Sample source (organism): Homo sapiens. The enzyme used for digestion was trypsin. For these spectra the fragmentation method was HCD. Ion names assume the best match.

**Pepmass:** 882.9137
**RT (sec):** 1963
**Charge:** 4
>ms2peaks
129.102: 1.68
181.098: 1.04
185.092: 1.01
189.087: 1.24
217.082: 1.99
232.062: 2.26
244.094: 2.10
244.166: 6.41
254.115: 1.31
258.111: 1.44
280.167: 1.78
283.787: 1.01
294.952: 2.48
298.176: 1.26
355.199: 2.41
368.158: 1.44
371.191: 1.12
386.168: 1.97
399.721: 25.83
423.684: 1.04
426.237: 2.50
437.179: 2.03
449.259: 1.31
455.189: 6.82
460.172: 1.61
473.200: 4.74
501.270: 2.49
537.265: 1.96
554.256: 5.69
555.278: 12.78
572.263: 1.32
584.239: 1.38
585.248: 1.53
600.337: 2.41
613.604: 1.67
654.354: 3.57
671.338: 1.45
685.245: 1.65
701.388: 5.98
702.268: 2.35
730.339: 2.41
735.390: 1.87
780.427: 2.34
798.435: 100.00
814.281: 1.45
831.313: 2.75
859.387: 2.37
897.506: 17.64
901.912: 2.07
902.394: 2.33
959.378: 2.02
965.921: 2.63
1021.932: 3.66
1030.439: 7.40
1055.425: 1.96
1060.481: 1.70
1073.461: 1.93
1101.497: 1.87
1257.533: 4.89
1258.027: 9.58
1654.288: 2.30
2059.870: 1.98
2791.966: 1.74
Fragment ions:
y2 +PK: 244.166
y4 +QE: 501.270
y5 +V: 600.337
y6 +T: 701.388
y7 +P: 798.435
y7 2+: 399.721
y8 +V: 897.506
y8 2+: 449.259
b2 +SE: 217.082
b4 +NE: 460.172
b6 +NQ: 702.268
b7 +E: 831.313
b8 +Q: 959.378
b16 2+: 965.921
b17 +E: 2059.870
b17 2+: 1030.439
y1-H2O: 129.102
y3-H2O: 355.199
y7-H2O: 780.427
b6-NH3: 685.245
b7-NH3: 814.281
b9-NH3: 1055.425
b17-NH3 2+: 1021.932
b23-H2O 2+: 1257.533
b23-NH3 2+: 1258.027
a2: 189.087
internal-PS: 185.092
internal-EN: 244.094
internal-QE: 258.111
internal-VPT-H2O: 280.167
internal-VPT: 298.176
internal-QEQ-H2O: 368.158
internal-EQI: 371.191
internal-QEQ: 386.168
internal-PTVQ: 426.237
internal-PSSGGS: 473.200
internal-PTVQE: 555.278
Putative IDs:
* SENENQEQIEESKEQQEPSSGGSVVPTVQEPK via the M+1 peak | highly likely
Modified residues: none
Monoisotopic mass: 3526.6183 Da
Share of listed intensity explained: 81%
Neutral mass: 3527.626 Da (M+1 peak)